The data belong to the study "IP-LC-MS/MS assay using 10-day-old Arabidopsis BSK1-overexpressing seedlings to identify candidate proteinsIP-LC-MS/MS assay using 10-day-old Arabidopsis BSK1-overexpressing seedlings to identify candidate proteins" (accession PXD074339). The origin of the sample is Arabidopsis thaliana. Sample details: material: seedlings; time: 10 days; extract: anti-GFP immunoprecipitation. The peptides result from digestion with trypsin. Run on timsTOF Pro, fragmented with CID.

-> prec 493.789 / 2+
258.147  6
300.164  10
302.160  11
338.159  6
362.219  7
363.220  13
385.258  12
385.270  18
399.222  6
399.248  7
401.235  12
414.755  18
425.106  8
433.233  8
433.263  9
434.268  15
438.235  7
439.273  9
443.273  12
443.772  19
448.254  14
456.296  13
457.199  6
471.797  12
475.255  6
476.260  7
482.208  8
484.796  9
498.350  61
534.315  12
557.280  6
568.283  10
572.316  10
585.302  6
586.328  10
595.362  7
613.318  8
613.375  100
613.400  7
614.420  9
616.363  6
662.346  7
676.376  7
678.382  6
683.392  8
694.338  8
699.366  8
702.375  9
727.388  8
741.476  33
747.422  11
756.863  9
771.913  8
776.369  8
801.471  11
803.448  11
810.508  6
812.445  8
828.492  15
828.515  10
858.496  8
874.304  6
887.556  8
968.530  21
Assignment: TGSKDLPIR [98%]
Modifications: none
Share of listed intensity explained: 36%
Bonds covered: 8 of 8
Stretches of unproven order: none
Peaks accounted for:
258.147  6 n/a
300.164  10 n/a
302.160  11 n/a
338.159  6 n/a
362.219  7 n/a
363.220  13 n/a
385.258  12 y3
385.270  18 n/a
399.222  6 n/a
399.248  7 n/a
401.235  12 n/a
414.755  18 y7++
425.106  8 n/a
433.233  8 n/a
433.263  9 n/a
434.268  15 n/a
438.235  7 n/a
439.273  9 n/a
443.273  12 y8++
443.772  19 n/a
448.254  14 n/a
456.296  13 n/a
457.199  6 n/a
471.797  12 n/a
475.255  6 n/a
476.260  7 n/a
482.208  8 n/a
484.796  9 n/a
498.350  61 y4
534.315  12 n/a
557.280  6 n/a
568.283  10 n/a
572.316  10 n/a
585.302  6 b6-NH3
586.328  10 n/a
595.362  7 y5-H2O
613.318  8 n/a
613.375  100 y5
613.400  7 n/a
614.420  9 n/a
616.363  6 n/a
662.346  7 n/a
676.376  7 n/a
678.382  6 n/a
683.392  8 n/a
694.338  8 n/a
699.366  8 b7
702.375  9 n/a
727.388  8 n/a
741.476  33 y6
747.422  11 n/a
756.863  9 n/a
771.913  8 n/a
776.369  8 n/a
801.471  11 n/a
803.448  11 n/a
810.508  6 n/a
812.445  8 b8
828.492  15 y7
828.515  10 n/a
858.496  8 n/a
874.304  6 n/a
887.556  8 n/a
968.530  21 n/a